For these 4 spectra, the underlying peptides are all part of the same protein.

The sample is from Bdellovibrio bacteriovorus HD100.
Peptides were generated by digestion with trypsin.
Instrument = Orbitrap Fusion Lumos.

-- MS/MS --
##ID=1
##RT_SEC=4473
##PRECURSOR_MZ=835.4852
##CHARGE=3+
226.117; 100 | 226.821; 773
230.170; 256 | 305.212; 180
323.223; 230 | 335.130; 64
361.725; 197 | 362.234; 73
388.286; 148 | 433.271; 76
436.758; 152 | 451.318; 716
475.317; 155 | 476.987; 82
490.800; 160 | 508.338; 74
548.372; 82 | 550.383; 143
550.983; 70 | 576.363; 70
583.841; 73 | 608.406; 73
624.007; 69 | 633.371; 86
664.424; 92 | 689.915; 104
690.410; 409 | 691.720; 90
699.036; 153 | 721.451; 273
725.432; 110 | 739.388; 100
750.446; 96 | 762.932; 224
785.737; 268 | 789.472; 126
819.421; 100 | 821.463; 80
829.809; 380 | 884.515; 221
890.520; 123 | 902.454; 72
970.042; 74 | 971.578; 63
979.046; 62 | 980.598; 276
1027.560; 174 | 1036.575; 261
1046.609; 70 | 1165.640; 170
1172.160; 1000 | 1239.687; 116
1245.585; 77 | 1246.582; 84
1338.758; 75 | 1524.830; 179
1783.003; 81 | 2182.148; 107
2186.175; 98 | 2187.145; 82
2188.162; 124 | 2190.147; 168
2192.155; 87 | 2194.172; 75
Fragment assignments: y1 at 451.318, y3^2 at 361.725, y8 at 1239.687, y9 at 1338.758, y10 at 1524.830, y10^2 at 762.932, y12^2 at 1036.575, b1 at 433.271, b3 at 980.598, b3^2 at 490.800, b4^2 at 583.841, b5^2 at 633.371, b6^2 at 689.915, b7^2 at 725.432, b10 at 1783.003, b11^2 at 970.042, b12^2 at 1027.560, parent-NH3^3 at 829.809, intact tag at 305.212
Assignment: (tmtpro)-QK(tmtpro)DWVLAFADRDK(tmtpro) (prob. 99%)

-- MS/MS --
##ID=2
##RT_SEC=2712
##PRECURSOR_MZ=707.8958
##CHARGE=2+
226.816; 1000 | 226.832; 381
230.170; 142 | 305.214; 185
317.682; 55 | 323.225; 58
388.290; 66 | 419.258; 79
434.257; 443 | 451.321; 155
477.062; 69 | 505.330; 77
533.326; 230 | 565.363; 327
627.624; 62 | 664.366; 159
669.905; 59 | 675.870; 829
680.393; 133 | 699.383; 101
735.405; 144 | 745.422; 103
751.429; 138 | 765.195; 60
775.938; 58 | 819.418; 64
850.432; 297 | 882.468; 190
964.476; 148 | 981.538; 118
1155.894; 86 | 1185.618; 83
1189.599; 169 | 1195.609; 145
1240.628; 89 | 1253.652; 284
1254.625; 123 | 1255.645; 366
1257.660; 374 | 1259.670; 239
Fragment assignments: y1 at 451.321, y2 at 565.363, y3 at 680.393, y4 at 751.429, y5 at 882.468, y6 at 981.538, b1 at 434.257, b2 at 533.326, b3 at 664.366, b4 at 735.405, b5 at 850.432, b6 at 964.476, a2 at 505.330, parent-NH3^2 at 699.383, intact tag at 305.214
Assignment: (tmtpro)-EVMADNK(tmtpro) (prob. 99%)

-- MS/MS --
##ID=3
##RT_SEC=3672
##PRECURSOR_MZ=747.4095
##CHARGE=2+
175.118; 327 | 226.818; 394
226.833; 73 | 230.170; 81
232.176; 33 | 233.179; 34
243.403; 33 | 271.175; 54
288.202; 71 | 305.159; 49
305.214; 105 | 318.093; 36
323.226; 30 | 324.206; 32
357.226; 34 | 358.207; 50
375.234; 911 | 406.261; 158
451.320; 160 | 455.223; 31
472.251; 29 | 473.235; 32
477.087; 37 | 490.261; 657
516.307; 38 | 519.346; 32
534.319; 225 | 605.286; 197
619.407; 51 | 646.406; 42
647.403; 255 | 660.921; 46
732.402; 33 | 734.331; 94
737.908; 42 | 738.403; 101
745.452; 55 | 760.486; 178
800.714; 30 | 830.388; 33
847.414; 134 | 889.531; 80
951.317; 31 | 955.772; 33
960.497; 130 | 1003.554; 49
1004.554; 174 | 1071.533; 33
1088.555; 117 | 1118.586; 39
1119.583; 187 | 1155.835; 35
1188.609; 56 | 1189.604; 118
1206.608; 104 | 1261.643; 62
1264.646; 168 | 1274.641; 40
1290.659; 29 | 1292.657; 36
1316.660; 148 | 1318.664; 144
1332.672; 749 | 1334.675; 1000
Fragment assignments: y1 at 175.118, y2 at 288.202, y3 at 375.234, y4 at 490.261, y5 at 605.286, y6 at 734.331, y7 at 847.414, y8 at 960.497, y9 at 1088.555, b1 at 406.261, b2 at 534.319, b3 at 647.403, b4 at 760.486, b5 at 889.531, b6 at 1004.554, b7 at 1119.583, b8 at 1206.608, y2-NH3 at 271.175, y3-H2O at 357.226, y3-NH3 at 358.207, y4-H2O at 472.251, y4-NH3 at 473.235, y7-NH3 at 830.388, y9-NH3 at 1071.533, b2-H2O at 516.307, b8-H2O at 1188.609, a3 at 619.407, parent-H2O^2 at 738.403, DDS internal at 318.093, intact tag at 305.214
Assignment: (tmtpro)-TQLLEDDSLR (prob. 99%)

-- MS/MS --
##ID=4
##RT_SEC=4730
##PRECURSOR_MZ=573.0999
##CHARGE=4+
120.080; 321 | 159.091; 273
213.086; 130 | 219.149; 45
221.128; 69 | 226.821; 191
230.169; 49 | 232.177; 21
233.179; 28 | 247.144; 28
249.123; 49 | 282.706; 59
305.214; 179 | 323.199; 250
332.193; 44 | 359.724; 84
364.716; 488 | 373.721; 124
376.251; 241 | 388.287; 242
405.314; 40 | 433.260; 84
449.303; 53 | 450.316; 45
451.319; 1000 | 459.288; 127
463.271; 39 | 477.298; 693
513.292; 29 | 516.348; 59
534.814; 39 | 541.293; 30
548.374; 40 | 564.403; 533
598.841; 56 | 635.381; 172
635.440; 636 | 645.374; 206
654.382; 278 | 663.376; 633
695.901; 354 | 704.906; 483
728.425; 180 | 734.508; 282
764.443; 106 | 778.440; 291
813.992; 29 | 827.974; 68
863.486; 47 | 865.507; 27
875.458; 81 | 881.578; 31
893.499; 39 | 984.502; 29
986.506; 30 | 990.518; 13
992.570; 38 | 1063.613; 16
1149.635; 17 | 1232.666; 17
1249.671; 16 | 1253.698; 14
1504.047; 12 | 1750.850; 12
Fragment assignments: y1 at 451.319, y2 at 564.403, y2^2 at 282.706, y3 at 635.440, y4 at 734.508, y5 at 881.578, b1 at 376.251, b2 at 477.298, b3 at 663.376, b5 at 875.458, b6^2 at 654.382, b7^2 at 704.906, b8^2 at 778.440, b9^2 at 827.974, b10^2 at 863.486, b2-H2O at 459.288, b7-H2O^2 at 695.901, a2 at 449.303, a3 at 635.381, PD internal at 213.086, FV-CO internal at 219.149, TF-CO internal at 221.128, FV internal at 247.144, TF internal at 249.123, PDK(tmtpro)TF internal at 893.499, PDK(tmtpro)TFV internal at 992.570, imm. F at 120.080, imm. W at 159.091, intact tag at 305.214
Assignment: (tmtpro)-ATWPDK(tmtpro)TFVALK(tmtpro) (prob. 99%)

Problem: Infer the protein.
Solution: Similar to cell wall-associated protein wapA (Bd0109, Q6MRH5).

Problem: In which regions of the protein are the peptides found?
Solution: TQLLEDDSLR (131-140), ATWPDKTFVALK (280-291), QKDWVLAFADRDK (295-307), EVMADNK (336-342).

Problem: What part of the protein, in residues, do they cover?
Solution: Sequence coverage is 8% (42 of 550 residues).